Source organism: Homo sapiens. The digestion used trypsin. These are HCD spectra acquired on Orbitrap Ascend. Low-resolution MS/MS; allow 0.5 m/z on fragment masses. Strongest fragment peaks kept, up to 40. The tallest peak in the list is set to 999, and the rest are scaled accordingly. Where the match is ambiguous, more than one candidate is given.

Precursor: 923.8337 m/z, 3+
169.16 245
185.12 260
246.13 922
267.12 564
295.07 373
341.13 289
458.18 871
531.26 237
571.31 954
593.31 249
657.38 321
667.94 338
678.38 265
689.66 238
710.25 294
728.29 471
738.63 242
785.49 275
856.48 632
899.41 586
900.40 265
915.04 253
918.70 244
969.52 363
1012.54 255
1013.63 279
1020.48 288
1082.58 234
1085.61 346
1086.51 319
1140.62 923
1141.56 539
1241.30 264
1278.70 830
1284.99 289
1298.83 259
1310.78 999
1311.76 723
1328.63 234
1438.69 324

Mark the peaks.
- y1, 185.12
- y3, 458.18
- y5, 657.38
- y6, 728.29
- y7, 856.48
- y8, 969.52
- y9, 1082.58
- y11, 1278.70
- y19++, 1085.61
- y24++, 1328.63
- y6-H2O, 710.25
- b4-H2O, 341.13
- b19-H2O++, 1012.54
- b13++ or y18-NH3+++, 689.66
- y23++ or b24-NH3++, 1284.99

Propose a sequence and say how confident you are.
ISASLQSQSPEHLLPVLIQAAQLC[Carbamidomethyl]R[Label:13C(6)15N(4)]
Confidence: very strong

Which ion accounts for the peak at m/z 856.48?
The ion observed at m/z 856.48 is y7. It represents the last 7 residues (QAAQLCR), charge 1+.

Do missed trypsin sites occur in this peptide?
Missed cleavages: none.